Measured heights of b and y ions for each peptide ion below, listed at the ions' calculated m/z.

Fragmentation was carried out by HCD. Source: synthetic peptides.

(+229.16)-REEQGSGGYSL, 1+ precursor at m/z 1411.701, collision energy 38
#1 219.134 (I=6) <y2>
#2 386.271 (I=91) <b1>
#3 515.314 (I=42) <b2>
#4 644.357 (I=100) <b3>
#5 772.415 (I=26) <b4>
#6 829.437 (I=11) <b5>
#7 916.469 (I=10) <b6>
#8 973.490 (I=10) <b7>
#9 1030.511 (I=10) <b8>
#10 1193.575 (I=11) <b9>
#11 1280.607 (I=28) <b10>

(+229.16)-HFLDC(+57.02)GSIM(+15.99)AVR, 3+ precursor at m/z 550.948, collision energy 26
#1 175.119 (I=19) <y1>
#2 184.118 (I=1) <b1++>
#3 246.634 (I=3) <y4++>
#4 257.652 (I=21) <b2++>
#5 274.187 (I=7) <y2>
#6 303.176 (I=14) <y5++>
#7 314.194 (I=18) <b3++>
#8 345.224 (I=21) <y3>
#9 346.692 (I=4) <y6++>
#10 367.229 (I=41) <b1>
#11 371.708 (I=100) <b4++>
#12 375.202 (I=4) <y7++>
#13 451.723 (I=32) <b5++>
#14 455.218 (I=21) <y8++>
#15 480.234 (I=25) <b6++>
#16 492.260 (I=52) <y4>
#17 512.731 (I=5) <y9++>
#18 514.298 (I=61) <b2>
#19 523.750 (I=29) <b7++>
#20 569.273 (I=2) <y10++>
#21 580.292 (I=5) <b8++>
#22 605.344 (I=33) <y5>
#23 627.382 (I=31) <b3>
#24 642.807 (I=1) <y11++>
#25 653.810 (I=9) <b9++>
#26 689.328 (I=4) <b10++>
#27 692.376 (I=31) <y6>
#28 742.409 (I=53) <b4>
#29 749.397 (I=66) <y7>
#30 902.439 (I=6) <b5>
#31 909.428 (I=31) <y8>
#32 959.461 (I=8) <b6>
#33 1024.455 (I=40) <y9>
#34 1046.493 (I=9) <b7>
#35 1137.539 (I=1) <y10>
#36 1159.577 (I=2) <b8>

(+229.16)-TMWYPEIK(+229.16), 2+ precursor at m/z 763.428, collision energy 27
#1 331.218 (I=29) <b1>
#2 358.231 (I=2) <y4++>
#3 376.276 (I=31) <y1>
#4 439.763 (I=1) <y5++>
#5 462.258 (I=37) <b2>
#6 489.360 (I=23) <y2>
#7 618.402 (I=3) <y3>
#8 648.338 (I=45) <b3>
#9 715.455 (I=100) <y4>
#10 811.401 (I=67) <b4>
#11 878.518 (I=27) <y5>
#12 1037.496 (I=10) <b6>
#13 1064.598 (I=13) <y6>
#14 1150.580 (I=6) <b7>
#15 1195.638 (I=9) <y7>

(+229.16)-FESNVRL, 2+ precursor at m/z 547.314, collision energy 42
#1 132.102 (I=26) <y1>
#2 288.203 (I=8) <y2>
#3 377.239 (I=24) <b1>
#4 387.271 (I=8) <y3>
#5 481.766 (I=16) <b6++>
#6 501.314 (I=5) <y4>
#7 506.281 (I=36) <b2>
#8 588.346 (I=23) <y5>
#9 593.313 (I=45) <b3>
#10 707.356 (I=100) <b4>
#11 717.389 (I=13) <y6>
#12 806.425 (I=23) <b5>

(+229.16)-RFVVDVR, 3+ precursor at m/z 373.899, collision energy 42
#1 175.119 (I=46) <y1>
#2 193.639 (I=21) <b1++>
#3 267.173 (I=9) <b2++>
#4 274.187 (I=100) <y2>
#5 316.708 (I=8) <b3++>
#6 366.242 (I=4) <b4++>
#7 386.271 (I=4) <b1>
#8 389.214 (I=8) <y3>
#9 423.755 (I=17) <b5++>
#10 533.340 (I=2) <b2>
#11 632.408 (I=3) <b3>
#12 734.420 (I=1) <y6>

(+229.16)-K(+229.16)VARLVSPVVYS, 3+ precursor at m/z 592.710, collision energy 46
#1 106.050 (I=9) <y1>
#2 269.113 (I=45) <y2>
#3 294.218 (I=9) <b1++>
#4 343.752 (I=7) <b2++>
#5 379.270 (I=17) <b3++>
#6 457.321 (I=88) <b4++>
#7 513.863 (I=30) <b5++>
#8 563.397 (I=57) <b6++>
#9 587.428 (I=26) <b1>
#10 606.913 (I=100) <b7++>
#11 655.440 (I=69) <b8++>
#12 686.497 (I=9) <b2>
#13 704.974 (I=53) <b9++>
#14 757.534 (I=12) <b3>
#15 1026.719 (I=7) <b5>
#16 1125.787 (I=6) <b6>
#17 1212.819 (I=10) <b7>
#18 1309.872 (I=5) <b8>

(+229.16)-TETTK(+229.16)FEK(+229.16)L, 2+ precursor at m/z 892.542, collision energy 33
#1 331.218 (I=16) <b1>
#2 460.260 (I=36) <b2>
#3 489.360 (I=46) <y2>
#4 510.311 (I=7) <b5++>
#5 561.308 (I=13) <b3>
#6 583.845 (I=5) <b6++>
#7 612.392 (I=10) <y6++>
#8 618.402 (I=14) <y3>
#9 648.366 (I=20) <b7++>
#10 662.356 (I=8) <b4>
#11 662.916 (I=32) <y7++>
#12 727.437 (I=17) <y8++>
#13 765.471 (I=20) <y4>
#14 826.995 (I=100) <b8++>
#15 1019.614 (I=15) <b5>
#16 1122.729 (I=9) <y5>
#17 1166.682 (I=12) <b6>
#18 1223.776 (I=12) <y6>
#19 1295.725 (I=22) <b7>
#20 1324.824 (I=14) <y7>

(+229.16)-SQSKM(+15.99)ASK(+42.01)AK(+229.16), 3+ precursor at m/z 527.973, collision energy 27
#1 309.213 (I=10) <y3++>
#2 330.698 (I=7) <b4++>
#3 352.729 (I=18) <y4++>
#4 376.276 (I=50) <y1>
#5 388.247 (I=8) <y5++>
#6 404.215 (I=15) <b5++>
#7 439.734 (I=31) <b6++>
#8 447.313 (I=100) <y2>
#9 461.765 (I=14) <y6++>
#10 483.250 (I=20) <b7++>
#11 568.303 (I=16) <b8++>
#12 603.821 (I=14) <b9++>
#13 617.418 (I=52) <y3>
#14 660.388 (I=10) <b4>
#15 704.450 (I=65) <y4>
#16 775.488 (I=17) <y5>
#17 807.423 (I=6) <b5>
#18 878.460 (I=6) <b6>
#19 922.523 (I=4) <y6>

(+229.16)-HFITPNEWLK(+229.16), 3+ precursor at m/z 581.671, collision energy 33
#1 245.184 (I=1) <y2++>
#2 257.652 (I=4) <b2++>
#3 314.194 (I=6) <b3++>
#4 338.223 (I=3) <y3++>
#5 364.718 (I=14) <b4++>
#6 367.229 (I=18) <b1>
#7 376.276 (I=92) <y1>
#8 413.245 (I=4) <b5++>
#9 470.266 (I=12) <b6++>
#10 489.360 (I=100) <y2>
#11 508.292 (I=24) <y6++>
#12 514.298 (I=29) <b2>
#13 534.787 (I=28) <b7++>
#14 558.816 (I=4) <y7++>
#15 627.382 (I=32) <b3>
#16 627.827 (I=3) <b8++>
#17 675.439 (I=34) <y3>
#18 728.429 (I=54) <b4>
#19 804.482 (I=10) <y4>
#20 918.525 (I=6) <y5>
#21 939.525 (I=4) <b6>
#22 1015.577 (I=6) <y6>
#23 1068.568 (I=10) <b7>

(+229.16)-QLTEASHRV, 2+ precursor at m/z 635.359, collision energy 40
#1 274.187 (I=14) <y2>
#2 358.229 (I=100) <b1>
#3 411.246 (I=13) <y3>
#4 471.313 (I=32) <b2>
#5 498.278 (I=11) <y4>
#6 498.769 (I=8) <b7++>
#7 569.315 (I=44) <y5>
#8 572.361 (I=21) <b3>
#9 576.820 (I=23) <b8++>
#10 698.358 (I=8) <y6>
#11 701.403 (I=51) <b4>
#12 772.440 (I=41) <b5>
#13 799.406 (I=25) <y7>
#14 859.472 (I=51) <b6>
#15 912.490 (I=25) <y8>
#16 996.531 (I=18) <b7>

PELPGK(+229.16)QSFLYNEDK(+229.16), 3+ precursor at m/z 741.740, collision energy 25
#1 227.103 (I=40) <b2>
#2 340.187 (I=32) <b3>
#3 376.276 (I=15) <y1>
#4 426.263 (I=3) <b6++>
#5 449.229 (I=2) <y5++>
#6 490.292 (I=8) <b7++>
#7 491.303 (I=17) <y2>
#8 533.808 (I=6) <b8++>
#9 607.343 (I=17) <b9++>
#10 620.345 (I=16) <y3>
#11 663.885 (I=24) <b10++>
#12 734.388 (I=30) <y4>
#13 745.416 (I=12) <b11++>
#14 802.438 (I=6) <b12++>
#15 851.519 (I=3) <b6>
#16 865.480 (I=3) <y10++>
#17 866.959 (I=8) <b13++>
#18 893.991 (I=7) <y11++>
#19 897.452 (I=37) <y5>
#20 924.472 (I=6) <b14++>
#21 942.517 (I=100) <y12++>
#22 979.577 (I=3) <b7>
#23 999.059 (I=17) <y13++>
#24 1010.536 (I=18) <y6>
#25 1063.580 (I=3) <y14++>
#26 1157.604 (I=7) <y7>
#27 1244.636 (I=6) <y8>
#28 1326.762 (I=3) <b10>
#29 1372.695 (I=3) <y9>

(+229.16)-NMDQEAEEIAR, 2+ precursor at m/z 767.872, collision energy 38
#1 175.119 (I=100) <y1>
#2 246.156 (I=19) <y2>
#3 344.213 (I=62) <b1>
#4 359.240 (I=45) <y3>
#5 475.254 (I=24) <b2>
#6 488.283 (I=41) <y4>
#7 590.281 (I=98) <b3>
#8 617.325 (I=7) <y5>
#9 688.362 (I=41) <y6>
#10 718.339 (I=33) <b4>
#11 817.405 (I=10) <y7>
#12 847.382 (I=49) <b5>
#13 918.419 (I=29) <b6>
#14 945.464 (I=62) <y8>
#15 1047.461 (I=30) <b7>
#16 1060.491 (I=14) <y9>
#17 1176.504 (I=32) <b8>
#18 1191.531 (I=13) <y10>
#19 1289.588 (I=7) <b9>